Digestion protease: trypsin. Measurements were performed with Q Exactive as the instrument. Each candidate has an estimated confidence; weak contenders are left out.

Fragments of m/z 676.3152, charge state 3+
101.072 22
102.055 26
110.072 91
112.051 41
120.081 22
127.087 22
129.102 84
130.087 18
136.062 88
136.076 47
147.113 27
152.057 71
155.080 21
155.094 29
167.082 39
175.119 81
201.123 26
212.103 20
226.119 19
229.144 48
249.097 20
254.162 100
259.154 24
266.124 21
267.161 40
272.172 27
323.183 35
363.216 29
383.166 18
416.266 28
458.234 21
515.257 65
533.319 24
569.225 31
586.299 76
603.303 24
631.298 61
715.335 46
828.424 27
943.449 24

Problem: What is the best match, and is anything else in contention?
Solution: RPS[Phospho]PIPGGGNADLEAGPGER - 0.99

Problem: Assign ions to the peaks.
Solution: 102.055 = E immonium, 175.119 = y1, 212.103 = int PGG, 226.119 = int AGP, 254.162 = b2, 267.161 = b5-H3PO4++, 323.183 = b3-H3PO4, 383.166 = int PGGGN, 458.234 = y4, 515.257 = y5, 533.319 = b5-H3PO4, 586.299 = y6, 603.303 = a5, 631.298 = b5, 715.335 = y7, 828.424 = y8, 943.449 = y9

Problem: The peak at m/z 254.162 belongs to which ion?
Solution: The signal at m/z 254.162 corresponds to b2, namely the first 2 residues (RP), charge 1+.

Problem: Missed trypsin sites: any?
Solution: No site was missed.

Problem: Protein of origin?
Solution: Sodium/hydrogen exchanger (NCU00453, Q7RXZ1), residues 578 to 597.